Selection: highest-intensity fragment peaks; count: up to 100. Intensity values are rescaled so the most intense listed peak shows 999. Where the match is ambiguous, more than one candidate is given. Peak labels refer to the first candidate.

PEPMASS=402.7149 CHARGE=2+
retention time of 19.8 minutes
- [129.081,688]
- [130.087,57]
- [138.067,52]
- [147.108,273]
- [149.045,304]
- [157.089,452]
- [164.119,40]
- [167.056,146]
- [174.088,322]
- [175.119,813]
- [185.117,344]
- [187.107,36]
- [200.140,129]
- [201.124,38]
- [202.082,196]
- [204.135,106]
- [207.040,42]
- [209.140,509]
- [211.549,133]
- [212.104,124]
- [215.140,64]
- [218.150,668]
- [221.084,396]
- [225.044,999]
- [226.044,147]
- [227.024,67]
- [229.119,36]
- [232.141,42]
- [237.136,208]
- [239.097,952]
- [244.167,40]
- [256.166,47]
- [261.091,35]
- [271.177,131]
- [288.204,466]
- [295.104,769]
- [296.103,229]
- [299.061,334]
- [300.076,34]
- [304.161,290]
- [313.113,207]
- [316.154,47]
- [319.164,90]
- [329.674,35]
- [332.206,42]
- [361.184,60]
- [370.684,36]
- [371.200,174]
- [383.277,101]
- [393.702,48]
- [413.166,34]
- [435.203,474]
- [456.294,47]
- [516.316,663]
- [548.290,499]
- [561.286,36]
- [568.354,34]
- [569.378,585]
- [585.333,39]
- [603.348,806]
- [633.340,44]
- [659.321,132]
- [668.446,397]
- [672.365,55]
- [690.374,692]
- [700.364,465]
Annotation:
y1 +R: 175.119
y2 +I: 288.204
y4 +DI: 516.316
y5 +S: 603.348
y6 +S: 690.374
b2 +NS: 202.082
y2-NH3: 271.177
y3-H2O: 383.277
y5-H2O: 585.333
y6-H2O: 672.365
a2: 174.088
int. SDI: 316.154
Call: NSSDIIR
Posterior probability: 98%
Mods: none
Matched intensity: 26%
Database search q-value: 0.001

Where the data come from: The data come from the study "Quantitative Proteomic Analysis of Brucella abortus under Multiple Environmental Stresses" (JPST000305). Sample: Brucella abortus. Experimental condition: strain: 104-M; material: cells. The proteins were cleaved with trypsin. Note that the instrument was Q Exactive.